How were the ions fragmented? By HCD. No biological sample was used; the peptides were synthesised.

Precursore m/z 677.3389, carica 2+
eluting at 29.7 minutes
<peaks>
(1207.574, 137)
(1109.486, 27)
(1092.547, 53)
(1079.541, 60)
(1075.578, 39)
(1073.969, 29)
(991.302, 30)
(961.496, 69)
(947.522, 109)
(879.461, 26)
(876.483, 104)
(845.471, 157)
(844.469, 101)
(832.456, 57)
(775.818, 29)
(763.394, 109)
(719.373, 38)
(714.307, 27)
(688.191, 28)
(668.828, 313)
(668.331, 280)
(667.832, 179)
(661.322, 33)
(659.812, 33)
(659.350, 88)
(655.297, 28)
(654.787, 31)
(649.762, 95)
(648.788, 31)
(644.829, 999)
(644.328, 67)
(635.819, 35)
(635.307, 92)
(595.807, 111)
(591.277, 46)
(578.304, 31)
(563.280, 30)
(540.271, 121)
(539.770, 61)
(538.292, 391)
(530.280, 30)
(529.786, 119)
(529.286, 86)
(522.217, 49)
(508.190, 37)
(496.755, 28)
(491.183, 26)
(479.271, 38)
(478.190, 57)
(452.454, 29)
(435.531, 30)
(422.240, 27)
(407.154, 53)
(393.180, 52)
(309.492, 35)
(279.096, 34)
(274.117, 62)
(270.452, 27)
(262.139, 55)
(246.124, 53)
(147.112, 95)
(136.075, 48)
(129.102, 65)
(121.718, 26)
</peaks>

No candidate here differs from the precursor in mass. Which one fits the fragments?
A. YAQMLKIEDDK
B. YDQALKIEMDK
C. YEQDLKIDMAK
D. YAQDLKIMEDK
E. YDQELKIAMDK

Option B, YDQALKIEMDK.

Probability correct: 99%
Interpreted peaks: y9^2+ 538.292; precursor-17^2+ 668.828; precursor-18^2+ 668.331; b10 1207.574; y9-17^2+ 529.786; y10^2+ 595.807; y6 763.394; y8 947.522; y7 876.483; y1 147.112; y5 635.307; y9-18^2+ 529.286; b8 961.496; y1-18 129.102; b4 478.190; b7 832.456; y2 262.139; b3 407.154; b9 1092.547; y3 393.180; y4 522.217; imm. Y 136.075; b5 591.277; y9 1075.578; b6 719.373; b2 279.096; a5 563.280